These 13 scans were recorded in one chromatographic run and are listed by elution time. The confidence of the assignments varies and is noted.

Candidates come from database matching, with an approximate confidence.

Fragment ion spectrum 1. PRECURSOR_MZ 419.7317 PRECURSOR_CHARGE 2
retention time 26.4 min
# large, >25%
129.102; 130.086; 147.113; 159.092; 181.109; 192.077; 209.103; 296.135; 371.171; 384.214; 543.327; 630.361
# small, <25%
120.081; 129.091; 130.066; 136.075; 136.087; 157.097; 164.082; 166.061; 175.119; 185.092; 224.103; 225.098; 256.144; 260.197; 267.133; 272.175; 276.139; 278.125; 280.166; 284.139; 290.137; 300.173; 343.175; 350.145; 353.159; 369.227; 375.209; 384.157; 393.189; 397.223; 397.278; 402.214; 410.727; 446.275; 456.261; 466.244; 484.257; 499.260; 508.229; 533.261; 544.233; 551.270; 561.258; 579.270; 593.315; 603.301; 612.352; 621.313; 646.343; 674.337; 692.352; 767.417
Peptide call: AHSPWLK (very high, 99%)
Mods: none
Elemental formula: C40H59N11O9
Matched intensity: 80%
Bonds covered: 6 of 6
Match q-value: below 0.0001
Stretches of unproven order: none
What each peak is: 147.113 is y1 +K, 260.197 is y2 +L, 446.275 is y3 +W, 543.327 is y4 +P, 630.361 is y5 +S, 767.417 is y6 +H, 384.214 is y6^2, 209.103 is b2 +AH, 296.135 is b3 +S, 393.189 is b4 +P, 579.270 is b5 +W, 290.137 is b5^2, 692.352 is b6 +L, 129.102 is y1-18, 130.086 is y1-17, 612.352 is y5-18, 375.209 is y6-18^2, 278.125 is b3-18, 561.258 is b5-18, 674.337 is b6-18, 181.109 is a2, 551.270 is a5, 410.727 is prec-18^2, 157.097 is internal SP-28, 185.092 is internal SP, 225.098 is internal HS, 256.144 is internal PW-28, 272.175 is internal WL-28, 284.139 is internal PW, 300.173 is internal WL, 353.159 is internal SPW-18, 371.171 is internal SPW, 397.223 is internal PWL, 484.257 is internal SPWL, 508.229 is internal HSPW, 159.092 is imm W

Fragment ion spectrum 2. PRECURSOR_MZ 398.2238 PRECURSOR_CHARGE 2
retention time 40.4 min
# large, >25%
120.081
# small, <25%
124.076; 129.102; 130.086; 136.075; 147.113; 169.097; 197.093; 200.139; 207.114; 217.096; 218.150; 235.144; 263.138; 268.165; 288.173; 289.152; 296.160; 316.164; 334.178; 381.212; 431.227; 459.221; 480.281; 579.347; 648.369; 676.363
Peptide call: FS[Dehydrated]VVYAK (high, 90%)
Mods: dehydration on S2
Elemental formula: C40H58N8O9
Matched intensity: 87%
Bonds covered: 6 of 6
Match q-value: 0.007
Taxon: Homo sapiens
Stretches of unproven order: none
What each peak is: 147.113 is y1 +K, 218.150 is y2 +A, 381.212 is y3 +Y, 480.281 is y4 +V, 579.347 is y5 +V, 648.369 is y6 +S[Dehydrated], 217.096 is b2 +FS[Dehydrated], 316.164 is b3 +V, 129.102 is y1-18, 130.086 is y1-17, 200.139 is y2-18, 288.173 is a3, 169.097 is internal S[Dehydrated]V, 235.144 is internal VY-28, 263.138 is internal VY, 268.165 is internal S[Dehydrated]VV, 334.178 is internal VYA, 431.227 is internal S[Dehydrated]VVY, 120.081 is imm F, 136.075 is imm Y

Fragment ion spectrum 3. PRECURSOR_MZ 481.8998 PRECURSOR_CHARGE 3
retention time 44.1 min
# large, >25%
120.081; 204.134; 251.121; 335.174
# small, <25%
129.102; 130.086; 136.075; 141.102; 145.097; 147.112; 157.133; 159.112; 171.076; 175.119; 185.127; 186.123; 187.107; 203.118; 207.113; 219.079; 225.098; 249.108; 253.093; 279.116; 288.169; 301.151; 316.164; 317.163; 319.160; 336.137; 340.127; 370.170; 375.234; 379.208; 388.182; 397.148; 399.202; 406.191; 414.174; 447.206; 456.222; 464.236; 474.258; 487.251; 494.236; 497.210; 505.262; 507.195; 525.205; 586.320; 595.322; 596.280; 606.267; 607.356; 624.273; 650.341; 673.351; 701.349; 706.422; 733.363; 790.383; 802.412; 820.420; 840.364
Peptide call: DHSGQVFSVVSN[Ammonia-loss]GK (moderate, 70%)
What each peak is: 147.112 is y1 +K, 204.134 is y2 +G, 301.151 is y3 +N[Ammonia-loss], 388.182 is y4 +S, 487.251 is y5 +V, 586.320 is y6 +V, 673.351 is y7 +S, 820.420 is y8 +F, 253.093 is b2 +DH, 340.127 is b3 +S, 397.148 is b4 +G, 525.205 is b5 +Q, 624.273 is b6 +V, 129.102 is y1-18, 130.086 is y1-17, 186.123 is y2-18, 187.107 is y2-17, 370.170 is y4-18, 802.412 is y8-18, 507.195 is b5-18, 606.267 is b6-18, 840.364 is b8-18, 225.098 is a2, 497.210 is a5, 596.280 is a6, 120.081 is imm F

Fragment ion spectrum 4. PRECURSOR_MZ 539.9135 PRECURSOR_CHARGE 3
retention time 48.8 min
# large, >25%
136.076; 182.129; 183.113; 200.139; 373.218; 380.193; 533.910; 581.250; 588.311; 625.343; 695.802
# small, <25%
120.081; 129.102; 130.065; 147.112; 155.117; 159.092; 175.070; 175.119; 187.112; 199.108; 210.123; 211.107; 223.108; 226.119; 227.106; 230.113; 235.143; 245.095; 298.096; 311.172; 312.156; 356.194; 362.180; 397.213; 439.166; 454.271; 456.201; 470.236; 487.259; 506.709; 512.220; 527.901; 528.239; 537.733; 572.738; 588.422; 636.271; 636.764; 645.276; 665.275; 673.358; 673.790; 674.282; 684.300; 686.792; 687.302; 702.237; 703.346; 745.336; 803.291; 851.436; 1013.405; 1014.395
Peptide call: QVTQSYWDTNPTR with a sodium ion in place of a proton (+21.982 Da) (unlocalised) (high, 90%)
Taxon: Homo sapiens
What each peak is: 175.119 is y1 +R, 373.218 is y3 +PT, 187.112 is y3^2, 487.259 is y4 +N, 588.311 is y5 +T, 456.201 is y7^2 +WD[Cation:Na], 537.733 is y8^2 +Y, 581.250 is y9^2 +S, 645.276 is y10^2 +Q, 695.802 is y11^2 +T, 745.336 is y12^2 +V, 356.194 is y3-17, 470.236 is y4-17, 572.738 is y9-17^2, 636.271 is y10-18^2, 636.764 is y10-17^2, 686.792 is y11-18^2, 210.123 is b2-18, 211.107 is b2-17, 311.172 is b3-18, 312.156 is b3-17, 1013.405 is b8-17, 200.139 is a2, 533.910 is prec-18^3, 199.108 is internal PT, 230.113 is internal TQ, 136.076 is imm Y, 159.092 is imm W

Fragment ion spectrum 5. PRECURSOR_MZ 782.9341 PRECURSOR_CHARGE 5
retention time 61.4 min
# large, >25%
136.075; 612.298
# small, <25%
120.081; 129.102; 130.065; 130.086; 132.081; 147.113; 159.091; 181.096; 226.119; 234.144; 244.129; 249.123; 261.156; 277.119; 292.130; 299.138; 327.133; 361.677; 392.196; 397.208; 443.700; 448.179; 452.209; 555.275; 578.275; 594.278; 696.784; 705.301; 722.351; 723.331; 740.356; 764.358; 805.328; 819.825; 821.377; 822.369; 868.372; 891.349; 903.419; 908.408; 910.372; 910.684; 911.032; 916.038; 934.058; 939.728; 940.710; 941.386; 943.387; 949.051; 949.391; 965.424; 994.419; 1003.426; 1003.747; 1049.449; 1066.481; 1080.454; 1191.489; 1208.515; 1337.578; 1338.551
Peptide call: FEGNCAEQDGSGWWM[Oxidation]NKCHAGHLNGVYYQGGTYSK (low, 60%); else FEGNCAEQDGSGW[Oxidation]WMNKCHAGHLNGVYYQGGTYSK (very low, 10%); else FEGNCAEQDGSGWW[Oxidation]MNKCHAGHLNGVYYQGGTYSK (very low, 10%)
What each peak is, assuming the first: 147.113 is y1 +K, 234.144 is y2 +S, 397.208 is y3 +Y, 555.275 is y5 +GT, 612.298 is y6 +G, 740.356 is y7 +Q, 903.419 is y8 +Y, 452.209 is y8^2, 1066.481 is y9 +Y, 277.119 is b2 +FE, 448.179 is b4 +GN, 916.038 is b25^3, 949.051 is b26^3 +V, 129.102 is y1-18, 130.086 is y1-17, 722.351 is y7-18, 723.331 is y7-17, 361.677 is y7-18^2, 443.700 is y8-17^2, 1049.449 is y9-17, 249.123 is a2, 292.130 is internal YQ, 299.138 is internal YY-28, 327.133 is internal YY, 120.081 is imm F, 136.075 is imm Y, 159.091 is imm W, 949.391 is b26^3 M+1

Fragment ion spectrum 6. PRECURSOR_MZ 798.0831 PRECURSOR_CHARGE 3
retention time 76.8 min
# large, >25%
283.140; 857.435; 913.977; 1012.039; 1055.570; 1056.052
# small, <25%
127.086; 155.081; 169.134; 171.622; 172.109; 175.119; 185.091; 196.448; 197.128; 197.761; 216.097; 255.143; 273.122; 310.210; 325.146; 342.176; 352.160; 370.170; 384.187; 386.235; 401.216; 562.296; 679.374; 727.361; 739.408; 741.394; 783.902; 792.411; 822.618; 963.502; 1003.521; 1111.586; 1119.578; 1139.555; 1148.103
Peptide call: PGQSPQLLIYLM[Oxidation]STRASGVSDR (high, 90%)
Mods: oxidation on M12
Elemental formula: C102H170N30O34S
Matched intensity: 54%
Bonds covered: 6 of 21
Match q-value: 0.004
Stretches of unproven order: Q6-D21
What each peak is: 175.119 is y1 +R, 963.502 is y17^2, 1012.039 is y18^2 +P, 1055.570 is y19^2 +S, 1119.578 is y20^2 +Q, 1148.103 is y21^2 +G, 155.081 is b2 +PG, 283.140 is b3 +Q, 370.170 is b4 +S, 273.122 is y2-17, 1003.521 is y18-17^2, 352.160 is b4-18, 127.086 is a2, 255.143 is a3, 342.176 is a4, 792.411 is prec-17^3, 185.091 is internal SP, 216.097 is internal QS

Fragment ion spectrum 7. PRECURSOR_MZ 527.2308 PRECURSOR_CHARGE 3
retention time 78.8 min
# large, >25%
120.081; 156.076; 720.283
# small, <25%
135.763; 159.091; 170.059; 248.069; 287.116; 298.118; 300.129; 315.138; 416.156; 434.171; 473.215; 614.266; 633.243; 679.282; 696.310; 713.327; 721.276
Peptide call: WQQGNVFSC[Carbamidomethyl]SVMH (very high, 99%)
Mods: carbamidomethylation on C9
Elemental formula: C68H98N20O20S2
Matched intensity: 87%
Bonds covered: 8 of 12
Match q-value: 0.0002
Stretches of unproven order: W1-Q2, Q3-N5, S10-V11
What each peak is: 156.076 is y1 +H, 287.116 is y2 +M, 473.215 is y4 +SV, 633.243 is y5 +C[Carbamidomethyl], 720.283 is y6 +S, 434.171 is y7^2 +F, 315.138 is b2 +WQ, 614.266 is b5 +QGN, 713.327 is b6 +V, 298.118 is b2-17, 696.310 is b6-17, 248.069 is internal SC[Carbamidomethyl], 300.129 is internal QGN, 120.081 is imm F, 159.091 is imm W

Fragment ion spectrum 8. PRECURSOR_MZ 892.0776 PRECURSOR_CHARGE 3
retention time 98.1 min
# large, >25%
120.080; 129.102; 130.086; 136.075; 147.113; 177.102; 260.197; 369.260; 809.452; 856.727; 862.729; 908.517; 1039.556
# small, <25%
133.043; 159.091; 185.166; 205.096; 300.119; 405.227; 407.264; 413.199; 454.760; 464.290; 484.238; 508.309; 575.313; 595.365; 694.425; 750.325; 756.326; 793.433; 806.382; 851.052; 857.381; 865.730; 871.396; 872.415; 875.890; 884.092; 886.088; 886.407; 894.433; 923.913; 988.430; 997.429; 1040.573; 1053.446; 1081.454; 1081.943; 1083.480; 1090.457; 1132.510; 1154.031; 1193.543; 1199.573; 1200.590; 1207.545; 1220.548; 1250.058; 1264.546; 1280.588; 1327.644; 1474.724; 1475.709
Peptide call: LVRPEVDVMC[Carbamidomethyl]TAFHDNEETFLK, carrying an aluminium ion in place of three protons (+23.958 Da) at an undetermined site (high, 90%)
Taxon: Homo sapiens
What each peak is: 147.113 is y1 +K, 260.197 is y2 +L, 407.264 is y3 +F, 508.309 is y4 +T, 369.260 is b3 +LVR, 595.365 is b5 +PE, 694.425 is b6 +V, 809.452 is b7 +D, 405.227 is b7^2, 908.517 is b8 +V, 454.760 is b8^2, 1039.556 is b9 +M, 1199.573 is b10 +C[Carbamidomethyl], 1264.546 is b21^2, 129.102 is y1-18, 130.086 is y1-17, 185.166 is a2, 886.088 is prec-18^3, 886.407 is prec-17^3, 120.080 is imm F, 133.043 is imm C(cam)

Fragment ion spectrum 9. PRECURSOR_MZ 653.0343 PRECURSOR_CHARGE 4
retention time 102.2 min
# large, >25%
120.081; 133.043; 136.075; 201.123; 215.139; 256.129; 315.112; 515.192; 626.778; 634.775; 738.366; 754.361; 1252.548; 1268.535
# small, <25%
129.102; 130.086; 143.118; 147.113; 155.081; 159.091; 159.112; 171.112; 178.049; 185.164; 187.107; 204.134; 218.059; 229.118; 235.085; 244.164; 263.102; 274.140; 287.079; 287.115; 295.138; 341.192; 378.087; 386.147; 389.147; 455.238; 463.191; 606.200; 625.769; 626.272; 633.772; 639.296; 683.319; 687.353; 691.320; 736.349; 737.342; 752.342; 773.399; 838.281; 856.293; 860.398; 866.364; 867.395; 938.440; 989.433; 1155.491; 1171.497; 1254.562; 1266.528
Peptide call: DLC[Carbamidomethyl]GC[Carbamidomethyl]YSVSSVLP[Oxidation]GC[Carbamidomethyl]AEPWNHGK (moderate, 65%)
What each peak is: 147.113 is y1 +K, 204.134 is y2 +G, 341.192 is y3 +H, 455.238 is y4 +N, 738.366 is y6 +PW, 867.395 is y7 +E, 938.440 is y8 +A, 1155.491 is y10 +GC[Carbamidomethyl], 1268.535 is y11 +P[Oxidation], 634.775 is y11^2, 691.320 is y12^2 +L, 229.118 is b2 +DL, 389.147 is b3 +C[Carbamidomethyl], 606.200 is b5 +GC[Carbamidomethyl], 856.293 is b7 +YS, 129.102 is y1-18, 130.086 is y1-17, 187.107 is y2-17, 625.769 is y11-18^2, 626.272 is y11-17^2, 838.281 is b7-18, 201.123 is a2, 256.129 is internal SVS-18, 274.140 is internal SVS, 378.087 is internal C[Carbamidomethyl]GC[Carbamidomethyl], 133.043 is imm C(cam), 136.075 is imm Y, 159.091 is imm W

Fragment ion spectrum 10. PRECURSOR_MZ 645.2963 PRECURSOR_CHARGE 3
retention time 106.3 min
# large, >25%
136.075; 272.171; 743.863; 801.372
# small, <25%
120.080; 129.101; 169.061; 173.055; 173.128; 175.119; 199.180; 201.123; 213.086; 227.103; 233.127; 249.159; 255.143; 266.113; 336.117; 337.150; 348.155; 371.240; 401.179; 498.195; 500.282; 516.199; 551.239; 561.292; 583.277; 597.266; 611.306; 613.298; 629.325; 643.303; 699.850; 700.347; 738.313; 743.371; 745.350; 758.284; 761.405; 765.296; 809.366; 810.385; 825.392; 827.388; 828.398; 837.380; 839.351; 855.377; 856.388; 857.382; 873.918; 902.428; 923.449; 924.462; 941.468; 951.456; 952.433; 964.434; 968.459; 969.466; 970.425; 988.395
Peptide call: EGPYSISVLYGDEEVPR with an aluminium ion in place of three protons (+23.958 Da) (unlocalised) (low, 40%)
What each peak is: 175.119 is y1 +R, 272.171 is y2 +P, 371.240 is y3 +V, 500.282 is y4 +E, 629.325 is y5 +E, 988.395 is y8 +YGD[Cation:Al], 551.239 is y9^2 +L, 583.277 is y15^3, 255.143 is y2-17, 169.061 is b2-18, 266.113 is b3-18, 348.155 is internal PYS, 136.075 is imm Y

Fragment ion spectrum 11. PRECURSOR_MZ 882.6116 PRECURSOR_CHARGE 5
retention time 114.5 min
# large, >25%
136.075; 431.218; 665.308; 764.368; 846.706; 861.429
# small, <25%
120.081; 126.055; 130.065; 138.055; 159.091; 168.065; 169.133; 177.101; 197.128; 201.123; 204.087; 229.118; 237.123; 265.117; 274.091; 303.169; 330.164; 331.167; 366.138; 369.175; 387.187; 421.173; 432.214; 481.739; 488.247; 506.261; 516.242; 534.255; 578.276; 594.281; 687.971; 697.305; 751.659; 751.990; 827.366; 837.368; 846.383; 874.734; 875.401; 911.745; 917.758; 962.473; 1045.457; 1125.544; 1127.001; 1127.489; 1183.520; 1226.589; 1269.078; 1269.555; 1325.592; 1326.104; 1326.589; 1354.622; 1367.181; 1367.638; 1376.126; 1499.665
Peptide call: DLTGFPGPLNDQDNEDC[Carbamidomethyl]INRHNVYIN[Deamidated]GITYTPVSSTNEK (low, 45%); else DLTGFPGPLNDQDNEDC[Carbamidomethyl]INRHN[Deamidated]VYINGITYTPVSSTNEK (very low, 10%); else DLTGFPGPLN[Deamidated]DQDNEDC[Carbamidomethyl]INRHNVYINGITYTPVSSTNEK (very low, 10%); else DLTGFPGPLNDQDN[Deamidated]EDC[Carbamidomethyl]INRHNVYINGITYTPVSSTNEK (very low, 10%)
What each peak is, assuming the first: 578.276 is y5, 665.308 is y6 +S, 764.368 is y7 +V, 861.429 is y8 +P, 431.218 is y8^2, 962.473 is y9 +T, 481.739 is y9^2, 1125.544 is y10 +Y, 1226.589 is y11 +T, 229.118 is b2 +DL, 330.164 is b3 +T, 387.187 is b4 +G, 534.255 is b5 +F, 874.734 is b23^3, 237.123 is y4-18^2, 369.175 is b4-18, 516.242 is b5-18, 1127.489 is b20-18^2, 201.123 is a2, 506.261 is a5, 169.133 is internal PV-28, 197.128 is internal PV, 265.117 is internal TY, 120.081 is imm F, 136.075 is imm Y

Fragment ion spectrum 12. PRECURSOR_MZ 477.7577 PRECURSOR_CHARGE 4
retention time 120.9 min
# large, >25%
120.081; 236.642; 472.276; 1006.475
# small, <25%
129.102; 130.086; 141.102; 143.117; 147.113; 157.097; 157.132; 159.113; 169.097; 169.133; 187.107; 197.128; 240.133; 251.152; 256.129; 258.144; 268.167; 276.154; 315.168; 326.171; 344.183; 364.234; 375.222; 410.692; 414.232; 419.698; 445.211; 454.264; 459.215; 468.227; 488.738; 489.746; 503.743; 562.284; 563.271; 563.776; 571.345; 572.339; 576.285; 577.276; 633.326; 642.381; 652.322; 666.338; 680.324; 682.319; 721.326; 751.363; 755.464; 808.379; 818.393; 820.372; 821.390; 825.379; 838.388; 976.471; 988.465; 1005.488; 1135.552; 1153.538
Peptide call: VSVQLEASPAFLAVPVEK with an aluminium ion in place of three protons (+23.958 Da) (unlocalised) (high, 90%)
Taxon: Homo sapiens
What each peak is: 147.113 is y1 +K, 276.154 is y2 +E, 375.222 is y3 +V, 472.276 is y4 +P, 236.642 is y4^2, 571.345 is y5 +V, 642.381 is y6 +A, 755.464 is y7 +L, 187.107 is b2 +VS, 414.232 is b4 +VQ, 680.324 is b6 +LE[Cation:Al], 751.363 is b7 +A, 838.388 is b8 +S, 1006.475 is b10 +PA, 1153.538 is b11 +F, 129.102 is y1-18, 130.086 is y1-17, 258.144 is y2-18, 454.264 is y4-18, 169.097 is b2-18, 268.167 is b3-18, 820.372 is b8-18, 988.465 is b10-18, 159.113 is a2, 652.322 is a6, 169.133 is internal VP-28, 197.128 is internal VP, 256.129 is internal ASP, 315.168 is internal SVQ, 326.171 is internal PVE, 120.081 is imm F

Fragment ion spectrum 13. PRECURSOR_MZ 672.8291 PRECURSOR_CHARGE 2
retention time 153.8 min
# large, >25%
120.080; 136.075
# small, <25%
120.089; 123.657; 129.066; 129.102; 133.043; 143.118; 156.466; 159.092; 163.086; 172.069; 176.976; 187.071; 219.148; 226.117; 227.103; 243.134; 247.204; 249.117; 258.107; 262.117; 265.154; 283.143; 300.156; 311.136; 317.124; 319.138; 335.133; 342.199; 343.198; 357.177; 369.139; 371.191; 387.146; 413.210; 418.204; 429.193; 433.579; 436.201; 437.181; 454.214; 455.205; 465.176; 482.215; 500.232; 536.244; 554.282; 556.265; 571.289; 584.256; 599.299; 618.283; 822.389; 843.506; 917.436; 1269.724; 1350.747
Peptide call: AGELEVFNGYFV (very high, 99%)
Mods: none
Elemental formula: C64H89N13O19
Matched intensity: 74%
Bonds covered: 7 of 11
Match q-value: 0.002
Taxon: Homo sapiens
Stretches of unproven order: A1-G2, F7-G9, F11-V12
What each peak is: 265.154 is y2 +FV, 129.066 is b2 +AG, 258.107 is b3 +E, 371.191 is b4 +L, 500.232 is b5 +E, 599.299 is b6 +V, 917.436 is b9 +FNG, 343.198 is a4, 172.069 is internal NG, 187.071 is internal GE, 243.134 is internal EL, 262.117 is internal FN, 283.143 is internal YF-28, 300.156 is internal GEL, 311.136 is internal YF, 319.138 is internal FNG, 335.133 is internal NGY, 342.199 is internal LEV, 418.204 is internal VFNG, 429.193 is internal GELE, 120.080 is imm F, 136.075 is imm Y

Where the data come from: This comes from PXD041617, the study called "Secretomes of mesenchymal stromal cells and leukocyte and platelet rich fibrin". Material from Homo sapiens was analysed. Recorded for this sample: material: L-PRF conditioned medium; extract: conditioned medium, 3 kDa ultrafiltration. The sample was digested using trypsin. The fragmentation method was HCD, and the measurements were made on LTQ Orbitrap Elite.